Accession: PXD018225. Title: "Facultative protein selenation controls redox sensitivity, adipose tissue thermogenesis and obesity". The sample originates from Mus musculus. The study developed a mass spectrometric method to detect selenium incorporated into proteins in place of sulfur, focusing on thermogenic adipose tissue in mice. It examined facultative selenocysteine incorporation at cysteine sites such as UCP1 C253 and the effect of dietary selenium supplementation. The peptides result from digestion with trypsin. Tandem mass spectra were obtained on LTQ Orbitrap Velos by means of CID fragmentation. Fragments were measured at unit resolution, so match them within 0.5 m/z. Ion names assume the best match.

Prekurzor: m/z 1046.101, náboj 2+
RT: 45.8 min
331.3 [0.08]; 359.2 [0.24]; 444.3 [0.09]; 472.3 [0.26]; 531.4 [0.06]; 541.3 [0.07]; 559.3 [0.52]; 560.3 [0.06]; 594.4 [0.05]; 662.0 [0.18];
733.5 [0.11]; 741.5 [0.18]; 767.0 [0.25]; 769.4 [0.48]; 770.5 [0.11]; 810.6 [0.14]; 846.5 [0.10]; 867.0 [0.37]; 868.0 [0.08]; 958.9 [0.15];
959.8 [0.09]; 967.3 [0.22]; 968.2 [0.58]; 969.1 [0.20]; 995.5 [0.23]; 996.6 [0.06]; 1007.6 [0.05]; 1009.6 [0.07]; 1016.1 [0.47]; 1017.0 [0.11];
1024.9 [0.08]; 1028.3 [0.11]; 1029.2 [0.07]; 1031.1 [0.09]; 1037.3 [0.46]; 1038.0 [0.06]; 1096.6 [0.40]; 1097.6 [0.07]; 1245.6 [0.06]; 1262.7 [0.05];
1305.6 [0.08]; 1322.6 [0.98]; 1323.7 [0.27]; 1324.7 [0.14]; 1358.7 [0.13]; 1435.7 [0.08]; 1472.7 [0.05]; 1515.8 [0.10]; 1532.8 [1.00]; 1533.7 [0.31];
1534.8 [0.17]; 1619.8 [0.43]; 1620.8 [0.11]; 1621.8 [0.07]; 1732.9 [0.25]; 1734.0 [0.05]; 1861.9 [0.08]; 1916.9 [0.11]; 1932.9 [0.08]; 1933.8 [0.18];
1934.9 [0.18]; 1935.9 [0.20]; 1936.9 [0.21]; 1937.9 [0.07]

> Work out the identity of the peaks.
733.5,y4
846.5,y5
1009.6,y6
1096.6,y7
1322.6,y9
662.0,y9++
1435.7,y10
1532.8,y11
767.0,y11++
1619.8,y12
810.6,y12++
1732.9,y13
867.0,y13++
359.2,b1
472.3,b2
559.3,b3
769.4,b5
995.5,b7
1245.6,b9
1358.7,b10
1305.6,y9-NH3
1515.8,y11-NH3
541.3,b3-H2O
331.3,a1
444.3,a2
531.4,a3
741.5,a5
1037.3,precursor-H2O++
560.3,b3 iso1
770.5,b5 iso1
996.6,b7 iso1
1097.6,y7 iso1
1323.7,y9 iso1
1533.7,y11 iso1
1620.8,y12 iso1
1734.0,y13 iso1

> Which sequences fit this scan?
(tmt)-ELSPLPESYLSNK(tmt)R
Match confidence: 0.99

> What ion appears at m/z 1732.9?
m/z 1732.9 is y13: the last 13 residues (LSPLPESYLSNKR), charge 1+.

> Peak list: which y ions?
y4, y5, y6, y7, y9, y10, y11, y12 and y13.

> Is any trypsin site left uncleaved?
Count: 1. Location: after K13.